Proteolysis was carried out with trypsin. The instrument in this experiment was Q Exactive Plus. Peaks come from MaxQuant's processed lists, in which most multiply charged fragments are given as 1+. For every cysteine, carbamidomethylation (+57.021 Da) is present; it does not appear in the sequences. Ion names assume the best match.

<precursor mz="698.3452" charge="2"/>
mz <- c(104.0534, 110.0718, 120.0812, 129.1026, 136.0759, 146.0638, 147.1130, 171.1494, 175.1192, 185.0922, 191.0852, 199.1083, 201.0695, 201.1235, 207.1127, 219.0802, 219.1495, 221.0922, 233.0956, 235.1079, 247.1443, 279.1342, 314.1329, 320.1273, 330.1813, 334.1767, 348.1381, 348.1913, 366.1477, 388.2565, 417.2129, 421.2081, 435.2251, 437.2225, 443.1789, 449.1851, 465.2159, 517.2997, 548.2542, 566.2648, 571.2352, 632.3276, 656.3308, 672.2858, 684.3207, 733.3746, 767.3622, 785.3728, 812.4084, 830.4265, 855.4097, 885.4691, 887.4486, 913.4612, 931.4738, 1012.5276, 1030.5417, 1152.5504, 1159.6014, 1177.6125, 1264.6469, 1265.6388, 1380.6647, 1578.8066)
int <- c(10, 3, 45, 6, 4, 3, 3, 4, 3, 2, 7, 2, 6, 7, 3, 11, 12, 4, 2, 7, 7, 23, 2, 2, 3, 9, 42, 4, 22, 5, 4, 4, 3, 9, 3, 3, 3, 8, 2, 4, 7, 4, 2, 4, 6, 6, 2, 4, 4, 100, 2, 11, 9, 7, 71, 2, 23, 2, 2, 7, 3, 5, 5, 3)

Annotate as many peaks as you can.
  147.1130 y1
  388.2565 y3
  517.2997 y4
  632.3276 y5
  733.3746 y6
  830.4265 y7
  931.4738 y8
  1030.5417 y9
  1177.6125 y10
  1264.6469 y11
  219.0802 b2
  366.1477 b3
  465.2159 b4
  566.2648 b5
  129.1026 y1-H2O
  812.4084 y7-H2O
  913.4612 y8-H2O
  1012.5276 y9-H2O
  1159.6014 y10-H2O
  201.0695 b2-H2O
  348.1381 b3-H2O
  548.2542 b5-H2O
  191.0852 a2
  437.2225 a4
  199.1083 internal TP
  201.1235 internal VT
  207.1127 internal SF-CO
  219.1495 internal FV-CO
  235.1079 internal SF
  247.1443 internal FV
  314.1329 internal PTD
  330.1813 internal FVT-H2O
  334.1767 internal SFV
  348.1913 internal FVT
  435.2251 internal SFVT
  443.1789 internal PTDE
  571.2352 internal PTDEQ
  684.3207 internal PTDEQL
  104.0534 imm(M)
  120.0812 imm(F)

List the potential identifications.
MSFVTPTDEQLK (prob. 0.99)

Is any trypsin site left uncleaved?
None.

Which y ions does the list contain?
y1, y3, y4, y5, y6, y7, y8, y9, y10 and y11.

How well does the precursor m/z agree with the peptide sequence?
The deviation from the calculated m/z of 698.3449 is +0.5 ppm.

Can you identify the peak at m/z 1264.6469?
m/z 1264.6469 represents y11, namely the last 11 residues (SFVTPTDEQLK), charge 1+.